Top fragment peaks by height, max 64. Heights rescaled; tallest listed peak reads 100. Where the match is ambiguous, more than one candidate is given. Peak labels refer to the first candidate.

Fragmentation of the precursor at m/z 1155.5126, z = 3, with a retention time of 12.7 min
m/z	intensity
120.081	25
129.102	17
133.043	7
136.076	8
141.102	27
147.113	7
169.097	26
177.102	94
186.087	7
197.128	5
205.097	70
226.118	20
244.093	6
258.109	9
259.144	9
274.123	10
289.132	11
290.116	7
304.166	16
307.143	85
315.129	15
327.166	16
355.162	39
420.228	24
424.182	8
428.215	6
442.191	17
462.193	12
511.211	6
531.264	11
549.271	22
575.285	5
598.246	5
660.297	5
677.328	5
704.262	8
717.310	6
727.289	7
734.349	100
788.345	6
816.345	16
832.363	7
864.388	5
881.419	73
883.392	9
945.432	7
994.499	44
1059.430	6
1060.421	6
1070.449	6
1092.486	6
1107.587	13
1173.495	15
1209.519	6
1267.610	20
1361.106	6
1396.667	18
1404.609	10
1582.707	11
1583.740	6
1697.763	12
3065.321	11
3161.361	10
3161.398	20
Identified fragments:
y1	147.113
y2	307.143
y3	420.228
y4	549.271
y5	677.328
y6	734.349
y7	881.419
y8	994.499
y9	1107.587
y10	1267.610
y11	1396.667
y13	1582.707
y14	1697.763
y29	3161.361
b2	205.097
b3	304.166
y1-H2O	129.102
y2-H2O	289.132
y2-NH3	290.116
y4-H2O	531.264
y5-NH3	660.297
y7-NH3	864.388
a2	177.102
PA-CO internal	141.102
PA internal	169.097
GQ internal	186.087
VP internal	197.128
PAG internal	226.118
EN internal	244.093
QE internal	258.109
C[Carbamidomethyl]L internal	274.123
GQE internal	315.129
PAGE internal	355.162
GQEI internal	428.215
PAGES internal	442.191
F immonium	120.081
C(cam) immonium	133.043
Y immonium	136.076
Putative peptide: GFVPAGESSSEAGGENYKDADEC[Carbamidomethyl]LLFGQEIC[Carbamidomethyl]K
Match confidence: very likely, 90%
Other candidates: none found
Modified residues: carbamidomethylation on C23 and carbamidomethylation on C31; Formula: C147H222N38O55S2; Matched intensity: 80%; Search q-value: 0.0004

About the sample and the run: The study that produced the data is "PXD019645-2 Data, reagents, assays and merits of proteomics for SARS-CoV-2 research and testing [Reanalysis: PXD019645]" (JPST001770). The digestion used trypsin. The experiment used Orbitrap Fusion Lumos as its mass spectrometer.